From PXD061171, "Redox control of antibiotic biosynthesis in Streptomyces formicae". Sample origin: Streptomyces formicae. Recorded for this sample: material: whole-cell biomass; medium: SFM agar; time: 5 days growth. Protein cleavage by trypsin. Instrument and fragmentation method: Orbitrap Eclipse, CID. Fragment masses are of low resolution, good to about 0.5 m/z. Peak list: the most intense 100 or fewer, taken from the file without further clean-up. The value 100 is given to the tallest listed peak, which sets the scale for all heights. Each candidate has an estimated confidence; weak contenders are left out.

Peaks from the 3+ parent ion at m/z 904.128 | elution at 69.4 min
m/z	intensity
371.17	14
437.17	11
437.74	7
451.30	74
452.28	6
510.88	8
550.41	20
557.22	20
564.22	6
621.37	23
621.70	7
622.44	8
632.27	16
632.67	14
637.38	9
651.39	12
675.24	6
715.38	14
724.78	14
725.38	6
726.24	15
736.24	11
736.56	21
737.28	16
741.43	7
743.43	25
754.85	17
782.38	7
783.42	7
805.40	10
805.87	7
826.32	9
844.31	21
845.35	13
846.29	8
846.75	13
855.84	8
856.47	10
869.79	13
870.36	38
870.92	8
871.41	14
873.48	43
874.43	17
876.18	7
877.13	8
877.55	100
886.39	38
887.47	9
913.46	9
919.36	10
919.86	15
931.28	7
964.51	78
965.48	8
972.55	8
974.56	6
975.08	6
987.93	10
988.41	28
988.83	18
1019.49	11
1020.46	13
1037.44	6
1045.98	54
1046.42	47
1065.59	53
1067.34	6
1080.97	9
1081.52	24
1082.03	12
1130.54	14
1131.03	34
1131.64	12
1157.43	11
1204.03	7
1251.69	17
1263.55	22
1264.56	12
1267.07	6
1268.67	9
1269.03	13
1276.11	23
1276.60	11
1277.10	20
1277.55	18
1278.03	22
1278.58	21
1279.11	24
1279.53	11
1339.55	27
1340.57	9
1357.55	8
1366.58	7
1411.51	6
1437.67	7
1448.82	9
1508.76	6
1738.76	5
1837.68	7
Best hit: (+304.21)-REWQDEDFAQEVHDAVK(+304.21)
Match probability: 0.99
Alternatives: none
Modified residues: a TMTpro tag on the N-terminus and a TMTpro tag on K17 | Formula: C107[13C]14H182N28[15N]4O38 | Backbone bonds with an ion: 11 of 16 | Protein's organism: Streptomyces formicae | Residues whose order the peaks leave open: R1-D5, F8-A9
Fragment matches:
  451.30 y1
  550.41 y2
  621.37 y3
  736.56 y4
  873.48 y5
  972.55 y6
  724.78 y10++
  782.38 y11++
  846.75 y12++
  1019.49 b5
  1263.55 b7
  632.27 b7++
  741.43 b9++
  805.40 b10++
  1738.76 b11
  870.36 b11++
  919.86 b12++
  988.41 b13++
  1045.98 b14++
  1080.97 b15++
  1131.03 b16++
  856.47 y5-NH3
  886.39 b4-H2O
  452.28 y1 M+1
  874.43 y5 M+1
  1264.56 b7 M+1